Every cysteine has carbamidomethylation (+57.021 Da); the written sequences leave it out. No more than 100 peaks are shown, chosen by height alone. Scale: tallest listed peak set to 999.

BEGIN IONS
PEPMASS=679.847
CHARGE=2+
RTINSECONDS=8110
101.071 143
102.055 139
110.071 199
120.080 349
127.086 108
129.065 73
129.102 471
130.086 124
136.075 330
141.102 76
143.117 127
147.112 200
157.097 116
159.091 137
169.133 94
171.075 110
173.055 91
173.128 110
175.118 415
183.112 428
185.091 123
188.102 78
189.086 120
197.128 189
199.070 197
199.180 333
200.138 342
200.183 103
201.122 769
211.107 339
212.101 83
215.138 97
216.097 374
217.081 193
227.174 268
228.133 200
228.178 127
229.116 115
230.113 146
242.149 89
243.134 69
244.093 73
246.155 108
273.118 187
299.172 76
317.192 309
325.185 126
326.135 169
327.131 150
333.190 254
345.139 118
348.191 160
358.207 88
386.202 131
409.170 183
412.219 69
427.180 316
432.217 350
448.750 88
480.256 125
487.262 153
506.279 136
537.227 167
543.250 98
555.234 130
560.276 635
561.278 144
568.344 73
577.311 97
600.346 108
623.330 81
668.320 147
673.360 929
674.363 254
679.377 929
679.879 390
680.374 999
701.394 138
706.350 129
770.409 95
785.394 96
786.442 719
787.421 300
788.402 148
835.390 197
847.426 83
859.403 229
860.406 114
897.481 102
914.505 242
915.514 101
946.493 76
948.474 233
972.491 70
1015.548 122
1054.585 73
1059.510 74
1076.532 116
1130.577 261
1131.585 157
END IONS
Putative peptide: EVDTQLLQDAAR
P(correct): 0.99
Alternative assignments: none
Intensity explained: 37%
Protein: U6 snRNA-associated Sm-like protein LSm2 (LSM2, Q9Y333)
Residues: 76-87
Residues whose order the peaks leave open: E1-V2
Fragment assignments: Q immonium = 101.071 | a1 = 102.055 | y1 = 175.118 | a2 = 201.122 | b2-18 = 211.107 | b2 = 229.116 | y2 = 246.155 | y3 = 317.192 | b3-18 = 326.135 | int. DTQ-18 = 327.131 | int. DTQ = 345.139 | b4-18 = 427.180 | y4 = 432.217 | y8-18^2+ = 448.750 | y5-17 = 543.250 | b5-18 = 555.234 | y5 = 560.276 | y5 isotope = 561.278 | b6-18 = 668.320 | y6 = 673.360 | y6 isotope = 674.363 | y7 = 786.442 | y8-17 = 897.481 | y8 = 914.505 | y8 isotope = 915.514 | y9 = 1015.548 | y10 = 1130.577 | y10 isotope = 1131.585

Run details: Organism(s): Homo sapiens. The sample: material: glioblastoma cell line cells. Fragmentation was carried out by HCD.